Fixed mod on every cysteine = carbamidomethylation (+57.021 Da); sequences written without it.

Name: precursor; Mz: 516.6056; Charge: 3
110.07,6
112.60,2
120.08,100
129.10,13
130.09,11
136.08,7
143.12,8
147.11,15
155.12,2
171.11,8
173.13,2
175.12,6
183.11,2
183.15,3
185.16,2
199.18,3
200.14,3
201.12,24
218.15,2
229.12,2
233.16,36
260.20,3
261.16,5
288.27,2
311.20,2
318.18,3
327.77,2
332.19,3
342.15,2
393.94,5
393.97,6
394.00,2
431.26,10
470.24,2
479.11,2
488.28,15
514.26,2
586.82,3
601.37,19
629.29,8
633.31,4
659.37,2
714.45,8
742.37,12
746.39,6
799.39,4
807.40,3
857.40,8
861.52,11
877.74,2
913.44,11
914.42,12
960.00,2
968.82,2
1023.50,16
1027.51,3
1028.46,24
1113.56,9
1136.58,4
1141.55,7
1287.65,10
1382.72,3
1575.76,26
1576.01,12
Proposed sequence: FIDLREDLDGNIK
Estimated confidence: 0.99
Not ruled out: none in contention
Mods: none; Matched intensity: 38%
Labelled peaks:
147.11,y1
260.20,y2
431.26,y4
659.37,y6
586.82,y10²⁺
1287.65,y11
261.16,b2
129.10,y1-H2O
130.09,y1-NH3
1382.72,y12-H2O
233.16,a2
514.26,int DLRE
120.08,imm(F)

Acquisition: Organism: Schistosoma mansoni. Sample conditions: material: esophageal fragment of adult worm; time: adult, 45 days after mouse infection. Proteins were proteolysed with trypsin. Acquired on Q Exactive HF.